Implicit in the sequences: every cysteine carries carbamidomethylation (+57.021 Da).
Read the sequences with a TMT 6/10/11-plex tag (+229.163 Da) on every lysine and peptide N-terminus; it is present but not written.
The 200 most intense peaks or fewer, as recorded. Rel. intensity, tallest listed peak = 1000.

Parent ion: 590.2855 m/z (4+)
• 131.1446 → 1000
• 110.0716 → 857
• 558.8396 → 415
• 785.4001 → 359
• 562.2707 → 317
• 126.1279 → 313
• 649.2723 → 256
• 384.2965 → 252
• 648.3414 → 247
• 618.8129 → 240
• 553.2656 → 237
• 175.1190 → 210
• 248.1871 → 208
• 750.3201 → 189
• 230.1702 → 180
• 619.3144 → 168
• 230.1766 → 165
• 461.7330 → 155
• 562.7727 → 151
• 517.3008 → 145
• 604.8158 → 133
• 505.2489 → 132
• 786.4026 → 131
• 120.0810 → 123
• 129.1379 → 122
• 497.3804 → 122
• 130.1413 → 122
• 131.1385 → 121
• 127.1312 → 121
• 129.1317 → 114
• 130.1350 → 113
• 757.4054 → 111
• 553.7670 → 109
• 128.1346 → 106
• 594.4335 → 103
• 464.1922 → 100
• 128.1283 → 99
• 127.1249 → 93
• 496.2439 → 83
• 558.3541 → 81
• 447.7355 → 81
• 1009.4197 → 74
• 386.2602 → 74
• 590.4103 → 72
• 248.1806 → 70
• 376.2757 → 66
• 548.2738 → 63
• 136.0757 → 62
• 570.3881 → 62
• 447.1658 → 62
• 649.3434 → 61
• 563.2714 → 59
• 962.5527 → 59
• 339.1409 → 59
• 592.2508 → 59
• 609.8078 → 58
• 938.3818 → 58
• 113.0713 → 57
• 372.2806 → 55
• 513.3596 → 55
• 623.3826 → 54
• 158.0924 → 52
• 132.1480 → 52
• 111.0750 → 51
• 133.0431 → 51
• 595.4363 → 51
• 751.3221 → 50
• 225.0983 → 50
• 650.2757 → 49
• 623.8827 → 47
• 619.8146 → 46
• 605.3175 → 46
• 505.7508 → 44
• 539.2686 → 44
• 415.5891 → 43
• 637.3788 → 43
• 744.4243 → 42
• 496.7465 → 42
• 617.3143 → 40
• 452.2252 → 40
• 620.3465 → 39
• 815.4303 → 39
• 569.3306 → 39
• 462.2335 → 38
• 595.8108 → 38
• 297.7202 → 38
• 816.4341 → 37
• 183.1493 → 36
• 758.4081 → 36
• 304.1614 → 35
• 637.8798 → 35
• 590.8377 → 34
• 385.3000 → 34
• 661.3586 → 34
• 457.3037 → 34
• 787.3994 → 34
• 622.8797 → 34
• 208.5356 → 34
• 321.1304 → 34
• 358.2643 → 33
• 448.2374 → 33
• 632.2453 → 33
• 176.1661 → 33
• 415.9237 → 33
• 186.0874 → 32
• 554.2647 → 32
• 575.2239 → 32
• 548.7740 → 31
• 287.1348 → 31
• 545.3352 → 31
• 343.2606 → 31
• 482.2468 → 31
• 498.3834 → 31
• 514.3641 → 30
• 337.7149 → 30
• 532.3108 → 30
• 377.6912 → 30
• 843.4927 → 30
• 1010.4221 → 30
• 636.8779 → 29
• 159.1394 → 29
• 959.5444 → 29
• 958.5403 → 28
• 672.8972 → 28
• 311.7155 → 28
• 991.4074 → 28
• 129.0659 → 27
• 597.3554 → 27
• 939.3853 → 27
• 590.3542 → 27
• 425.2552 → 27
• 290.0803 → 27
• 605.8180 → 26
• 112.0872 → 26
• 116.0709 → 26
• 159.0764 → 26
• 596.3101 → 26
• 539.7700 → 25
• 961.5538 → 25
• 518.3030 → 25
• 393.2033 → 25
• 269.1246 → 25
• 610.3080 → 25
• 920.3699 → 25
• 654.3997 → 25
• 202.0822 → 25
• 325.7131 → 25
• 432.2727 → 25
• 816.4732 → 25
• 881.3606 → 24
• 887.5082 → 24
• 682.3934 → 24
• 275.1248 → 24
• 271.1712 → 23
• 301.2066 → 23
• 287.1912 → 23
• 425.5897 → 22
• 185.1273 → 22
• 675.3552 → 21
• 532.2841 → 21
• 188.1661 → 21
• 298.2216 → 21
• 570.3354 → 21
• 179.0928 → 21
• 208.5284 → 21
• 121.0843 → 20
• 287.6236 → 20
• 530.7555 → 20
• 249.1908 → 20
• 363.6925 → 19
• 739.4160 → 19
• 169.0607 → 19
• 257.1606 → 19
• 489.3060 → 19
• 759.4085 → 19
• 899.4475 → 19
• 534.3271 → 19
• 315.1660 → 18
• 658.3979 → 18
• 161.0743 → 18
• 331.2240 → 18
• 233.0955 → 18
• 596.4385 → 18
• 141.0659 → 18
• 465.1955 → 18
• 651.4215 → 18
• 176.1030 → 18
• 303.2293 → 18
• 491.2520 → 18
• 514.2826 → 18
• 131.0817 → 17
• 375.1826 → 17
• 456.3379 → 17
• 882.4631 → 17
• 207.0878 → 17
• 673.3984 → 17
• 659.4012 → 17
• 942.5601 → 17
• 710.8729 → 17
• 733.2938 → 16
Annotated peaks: 110.07 immonium H; 111.08 immonium H+i; 112.09 immonium R-17; 126.13 reporter; 127.12 reporter; 127.13 reporter; 128.13 reporter; 128.13 reporter; 129.07 internal AG; 129.13 reporter; 129.14 reporter; 130.14 reporter; 130.14 reporter; 131.08 internal TG-28; 131.14 reporter; 131.14 reporter; 132.15 reporter+i; 133.04 immonium C(cam); 141.07 internal TG-18; 158.09 y1-17; 159.08 internal TG; 175.12 y1; 185.13 internal IA; 186.09 internal GQ; 202.08 internal SN; 207.09 internal HS-18; 225.10 internal HS; 230.17 whole tag; 233.10 internal MT; 275.12 internal HH; 287.13 y2-17; 287.19 b1; 287.62 y4-18^2; 290.08 internal CE; 304.16 y2; 315.17 internal SNL; 321.13 internal HSN-18; 339.14 internal HSN; 358.26 a2; 375.18 b8^3; 386.26 b2; 393.20 b5^2; 447.17 y3-17; 452.23 internal HSNL; 461.73 b6^2; 462.23 b6^2+i; 464.19 y3; 465.20 y3+i; 489.31 a3; 496.24 b7-18^2; 496.75 b7-18^2+i; 505.25 b7^2; 505.75 b7^2+i; 517.30 b3; 518.30 b3+i; 553.27 b8-18^2; 553.77 b8-18^2+i; 554.26 b8-18^2+2i; 562.27 b8^2; 562.77 b8^2+i; 563.27 b8^2+2i; 575.22 y4-17; 592.25 y4; 609.81 b9-18^2; 610.31 b9-18^2+i; 618.81 b9^2; 619.31 b9^2+i; 619.81 b9^2+2i; 620.35 a4; 632.25 y5-17; 648.34 b4; 649.27 y5; 649.34 b4+i; 650.28 y5+i; 675.36 b10^2; 710.87 b11^2; 733.29 y6-17; 750.32 y6; 751.32 y6+i; 757.41 a5; 758.41 a5+i; 759.41 a5+2i; 785.40 b5; 786.40 b5+i; 787.40 b5+2i; 881.36 y7; 920.37 y8-18; 938.38 y8; 939.39 y8+i; 991.41 y9-18; 1009.42 y9; 1010.42 y9+i
Top candidate: GVMMHHSNLIAGMTGQCER
Estimated confidence: secure, 99%
Mods: only the fixed ones
Monoisotopic mass: 2357.1064 Da
Bonds covered: 18 of 18
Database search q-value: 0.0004
Protein: Long-chain-fatty-acid--CoA ligase 4 (ACSL4, O60488)
Precursor neutral mass: 2357.113 Da
Order not fixed by the main ion series: none

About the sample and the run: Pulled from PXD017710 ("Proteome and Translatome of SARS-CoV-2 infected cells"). The sample was obtained from Homo sapiens. Experimental condition: run type: fraction series; material: cells; fraction: 8. Digestion of the proteins employed trypsin. Acquisition details: instrument Q Exactive HF, fragmentation HCD.